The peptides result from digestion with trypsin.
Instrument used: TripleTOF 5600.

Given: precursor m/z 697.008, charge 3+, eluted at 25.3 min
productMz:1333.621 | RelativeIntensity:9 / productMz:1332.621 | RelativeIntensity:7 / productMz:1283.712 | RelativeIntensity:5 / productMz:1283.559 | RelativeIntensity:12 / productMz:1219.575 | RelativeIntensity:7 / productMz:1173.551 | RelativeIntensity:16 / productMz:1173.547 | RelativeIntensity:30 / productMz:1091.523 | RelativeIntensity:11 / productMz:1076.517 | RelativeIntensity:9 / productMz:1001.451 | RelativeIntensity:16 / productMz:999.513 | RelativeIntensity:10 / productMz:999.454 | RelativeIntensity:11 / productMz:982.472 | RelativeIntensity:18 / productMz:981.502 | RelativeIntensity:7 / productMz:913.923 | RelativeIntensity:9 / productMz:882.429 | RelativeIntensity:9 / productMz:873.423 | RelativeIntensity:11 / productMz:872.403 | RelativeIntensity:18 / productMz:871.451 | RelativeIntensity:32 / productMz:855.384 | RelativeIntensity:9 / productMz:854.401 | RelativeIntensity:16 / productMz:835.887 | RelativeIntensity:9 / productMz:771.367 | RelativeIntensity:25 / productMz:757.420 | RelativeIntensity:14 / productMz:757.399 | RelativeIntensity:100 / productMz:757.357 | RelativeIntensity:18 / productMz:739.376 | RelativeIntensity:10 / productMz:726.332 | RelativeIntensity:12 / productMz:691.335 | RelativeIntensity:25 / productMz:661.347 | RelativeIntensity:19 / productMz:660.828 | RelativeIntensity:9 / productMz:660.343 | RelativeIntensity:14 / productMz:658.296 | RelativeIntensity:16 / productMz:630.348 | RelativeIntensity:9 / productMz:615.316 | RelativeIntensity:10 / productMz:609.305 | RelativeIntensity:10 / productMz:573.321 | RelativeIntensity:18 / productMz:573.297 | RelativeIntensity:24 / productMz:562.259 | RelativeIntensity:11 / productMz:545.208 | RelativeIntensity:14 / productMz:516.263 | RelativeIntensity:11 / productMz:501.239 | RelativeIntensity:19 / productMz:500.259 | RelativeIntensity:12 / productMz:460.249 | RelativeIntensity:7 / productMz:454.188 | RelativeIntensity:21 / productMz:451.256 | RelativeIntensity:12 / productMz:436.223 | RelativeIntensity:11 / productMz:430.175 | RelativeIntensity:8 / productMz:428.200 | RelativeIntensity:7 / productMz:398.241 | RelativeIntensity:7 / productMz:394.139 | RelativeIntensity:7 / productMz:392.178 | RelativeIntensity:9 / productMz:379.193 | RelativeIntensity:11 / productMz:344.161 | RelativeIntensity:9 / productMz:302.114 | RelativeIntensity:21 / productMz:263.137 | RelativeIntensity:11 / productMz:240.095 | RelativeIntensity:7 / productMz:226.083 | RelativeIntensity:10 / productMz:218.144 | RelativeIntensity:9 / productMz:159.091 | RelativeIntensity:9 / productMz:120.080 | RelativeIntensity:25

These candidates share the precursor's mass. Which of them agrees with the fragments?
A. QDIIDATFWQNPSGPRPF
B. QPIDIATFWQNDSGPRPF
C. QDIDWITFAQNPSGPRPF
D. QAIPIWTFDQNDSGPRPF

C

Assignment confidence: confident, 99%
Identified fragments:
mz,ion
120.080,imm F
159.091,imm W
226.083,b2-18
263.137,y2
302.114,internal DW
379.193,y7^2
436.223,y8^2
454.188,b4-18
500.259,y9^2
573.321,y5
609.305,y11^2
658.296,b5
660.343,y6
691.335,prec-17^3
739.376,y7-18
757.399,y7
771.367,b6
854.401,b7-18
855.384,b7-17
871.451,y8
872.403,b7
913.923,b16^2
981.502,y9-18
982.472,y9-17
999.513,y9
1001.451,b8-18
1332.621,b11
1333.621,b11 iso1